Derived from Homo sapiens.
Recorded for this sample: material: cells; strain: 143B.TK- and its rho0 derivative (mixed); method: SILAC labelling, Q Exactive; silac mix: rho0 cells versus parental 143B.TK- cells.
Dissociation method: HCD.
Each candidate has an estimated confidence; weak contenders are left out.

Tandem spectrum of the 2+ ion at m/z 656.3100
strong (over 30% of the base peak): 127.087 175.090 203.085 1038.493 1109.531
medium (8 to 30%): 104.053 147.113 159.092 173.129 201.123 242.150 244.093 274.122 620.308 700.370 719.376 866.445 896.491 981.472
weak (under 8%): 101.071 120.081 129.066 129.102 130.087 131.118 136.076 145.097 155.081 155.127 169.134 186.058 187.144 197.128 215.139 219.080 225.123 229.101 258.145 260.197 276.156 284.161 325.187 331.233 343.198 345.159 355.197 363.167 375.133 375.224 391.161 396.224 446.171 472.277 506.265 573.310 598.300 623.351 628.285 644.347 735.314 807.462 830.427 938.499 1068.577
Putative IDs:
#1 AMAGDFVNMVEK (confident)
Modifications: none
Precursor mass error: +4.2 ppm
Explained intensity: 60%
Bonds covered: 10 of 11
Protein match: 60 kDa heat shock protein, mitochondrial (HSPD1, P10809)
Protein positions: 505-516
Organism: Homo sapiens
Precursor neutral mass: 1310.605 Da
Residues whose order the peaks leave open: A1-M2
Ion assignments:
ion	m/z
AG-CO internal	101.071
imm. M	104.053
imm. F	120.081
AG internal	129.066
y1-H2O+	129.102
y1-NH3+	130.087
y1+	147.113
a2+	175.090
b2+	203.085
AGD internal	244.093
y2-H2O+	258.145
b3+	274.122
y2+	276.156
VNM internal	345.159
MAGD internal	375.133
y3+	375.224
AGDF internal	391.161
b5+	446.171
y4+	506.265
y5+	620.308
y6+	719.376
y7+	866.445
y8+	981.472
y9+	1038.493
y10+	1109.531